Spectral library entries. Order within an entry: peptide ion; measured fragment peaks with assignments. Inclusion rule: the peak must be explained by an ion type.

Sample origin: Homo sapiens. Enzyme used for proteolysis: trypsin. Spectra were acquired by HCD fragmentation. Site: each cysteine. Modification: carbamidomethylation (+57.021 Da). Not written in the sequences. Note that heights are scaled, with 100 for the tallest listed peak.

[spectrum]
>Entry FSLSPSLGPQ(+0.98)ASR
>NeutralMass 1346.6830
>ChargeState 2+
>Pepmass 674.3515
#Peak m/z, abundance, annotation
120.082, 16, imm. F
157.099, 1, internal SP-CO
173.130, 6, internal SL-CO
175.120, 2, y1
185.093, 5, internal SP
201.124, 13, internal SL
207.113, 10, a2
217.098, 6, b2-H2O
235.109, 13, b2
262.151, 1, y2
270.147, 3, internal SLS-H2O
288.157, 6, internal SLS
298.178, 1, internal LSP
330.183, 19, b3-H2O
333.190, 6, y3
348.192, 5, b3
407.231, 2, a4
417.214, 6, b4-H2O
435.222, 9, b4
457.243, 30, y9++
491.758, 2, y10-H2O++
500.758, 8, y10++
559.284, 9, y5
616.307, 31, y6
729.386, 10, y7
816.424, 15, y8
895.467, 3, y9-H2O
913.478, 100, y9
1000.511, 36, y10
1113.592, 5, y11
Conf.: 99%

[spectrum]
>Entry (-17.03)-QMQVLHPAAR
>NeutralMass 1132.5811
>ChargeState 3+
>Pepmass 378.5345
#Peak m/z, abundance, annotation
110.071, 48, imm. H
141.102, 2, internal PA-CO
158.092, 2, y1-NH3
169.096, 2, internal PA
175.118, 12, y1
207.626, 21, y4++
215.084, 5, a2
223.154, 4, internal LH-CO
229.129, 2, y2-NH3
240.133, 2, internal PAA
243.078, 5, b2
246.155, 4, y2
251.149, 9, internal LH
260.105, 1, internal MQ
276.155, 13, y5++
300.165, 1, y3-NH3
317.191, 14, y3
332.696, 3, y6++
350.216, 3, internal VLH
371.135, 7, b3
382.232, 3, y7++
396.232, 2, y4-H2O
397.217, 6, y4-NH3
414.244, 100, y4
437.747, 12, y8-NH3++
551.303, 11, y5
664.387, 5, y6
Conf.: 99%

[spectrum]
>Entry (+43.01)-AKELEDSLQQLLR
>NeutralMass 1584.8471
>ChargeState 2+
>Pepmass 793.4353
#Peak m/z, abundance, annotation
158.093, 2, y1-NH3
175.119, 26, y1
183.113, 3, internal SL-H2O
201.123, 2, internal SL
226.119, 16, b2-NH3
240.134, 12, internal KE-H2O
242.150, 2, internal LQ
257.125, 2, internal QQ
258.145, 4, internal KE
271.177, 3, y2-NH3
288.203, 12, y2
311.172, 15, internal SLQ-H2O
329.182, 20, internal SLQ
344.194, 4, a3
353.219, 3, internal KEL-H2O
354.178, 29, b3-H2O
355.162, 14, b3-NH3
370.209, 2, internal LQQ
371.229, 6, internal KEL
372.189, 27, b3
384.260, 2, y3-NH3
401.287, 10, y3
445.191, 2, internal LEDS
457.277, 4, a4
467.261, 4, b4-H2O
468.245, 5, b4-NH3
485.272, 7, b4
500.270, 4, internal KELE
512.318, 3, y4-NH3
529.346, 15, y4
597.287, 2, b5-NH3
614.315, 2, b5
640.376, 4, y5-NH3
657.404, 23, y5
712.316, 2, b6-NH3
727.405, 2, y12-H2O++
727.897, 4, y12-NH3++
729.341, 2, b6
736.410, 21, y12++
770.488, 16, y6
784.919, 6, parent-NH3++
840.492, 2, y7-NH3
857.521, 64, y7
954.537, 2, y8-H2O
955.525, 4, y8-NH3
972.547, 72, y8
1083.579, 9, y9-H2O
1101.590, 99, y9
1196.662, 3, y10-H2O
1214.674, 100, y10
1325.706, 16, y11-H2O
1343.717, 83, y11
Conf.: 99%